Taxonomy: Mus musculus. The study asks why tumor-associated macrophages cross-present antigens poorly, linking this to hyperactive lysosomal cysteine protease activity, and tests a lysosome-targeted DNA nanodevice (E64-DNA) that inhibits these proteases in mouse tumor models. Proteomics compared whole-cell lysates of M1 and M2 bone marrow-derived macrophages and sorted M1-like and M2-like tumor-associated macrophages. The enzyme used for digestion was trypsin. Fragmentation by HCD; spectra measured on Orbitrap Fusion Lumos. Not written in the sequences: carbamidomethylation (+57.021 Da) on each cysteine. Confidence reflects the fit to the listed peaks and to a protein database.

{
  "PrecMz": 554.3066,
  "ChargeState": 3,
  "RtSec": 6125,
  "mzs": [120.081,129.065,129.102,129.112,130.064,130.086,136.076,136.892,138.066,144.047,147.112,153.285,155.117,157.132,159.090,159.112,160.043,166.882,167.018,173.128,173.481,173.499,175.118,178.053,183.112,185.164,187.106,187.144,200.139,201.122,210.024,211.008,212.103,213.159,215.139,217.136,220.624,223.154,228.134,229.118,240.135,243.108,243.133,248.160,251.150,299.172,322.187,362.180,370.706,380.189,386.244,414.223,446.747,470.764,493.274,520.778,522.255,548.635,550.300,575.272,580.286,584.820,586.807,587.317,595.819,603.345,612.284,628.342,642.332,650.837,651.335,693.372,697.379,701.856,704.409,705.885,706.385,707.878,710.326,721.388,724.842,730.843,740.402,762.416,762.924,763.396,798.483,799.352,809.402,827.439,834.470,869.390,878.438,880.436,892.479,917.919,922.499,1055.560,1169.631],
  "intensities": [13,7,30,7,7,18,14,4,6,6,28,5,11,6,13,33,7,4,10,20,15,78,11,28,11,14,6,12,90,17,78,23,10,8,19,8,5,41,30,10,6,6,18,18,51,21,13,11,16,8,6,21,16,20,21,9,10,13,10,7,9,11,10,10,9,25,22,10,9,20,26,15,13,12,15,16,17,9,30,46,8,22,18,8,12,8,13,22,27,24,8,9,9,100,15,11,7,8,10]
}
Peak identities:
y(1) +K 147.112
y(2) +T 248.160
y(5) +NQL 603.345
y(6) +H 740.402
y(6)++ 370.706
y(7) +S 827.439
y(7)++ 414.223
y(8)++ +L 470.764
y(9) +D 1055.560
y(10)++ +L 584.820
y(12)++ +EI 705.885
y(13)++ +L 762.416
b(2) +HL 251.150
b(3) +E 380.189
b(4) +I 493.274
b(6) +LD 721.388
b(7) +L 834.470
b(10)++ +SHN 586.807
b(11)++ +Q 650.837
y(1)-H2O 129.102
y(1)-NH3 130.086
y(8)-H2O 922.499
y(12)-NH3++ 697.379
b(3)-H2O 362.180
b(9)-H2O++ 520.778
b(11)-NH3++ 642.332
a(2) 223.154
parent-NH3+++ 548.635
b(11)++ iso1 651.335
y(12)++ iso1 706.385
y(13)++ iso1 762.924
Best candidate: HLEILDLSHNQLTK
Confidence in the match: 0.99
Other contenders: none in contention
Molecular formula: C73H121N21O23 | Theoretical neutral mass: 1659.8944 Da | Mass error: +2.1 ppm | Matched intensity: 34% | Precursor neutral mass: 1659.898 Da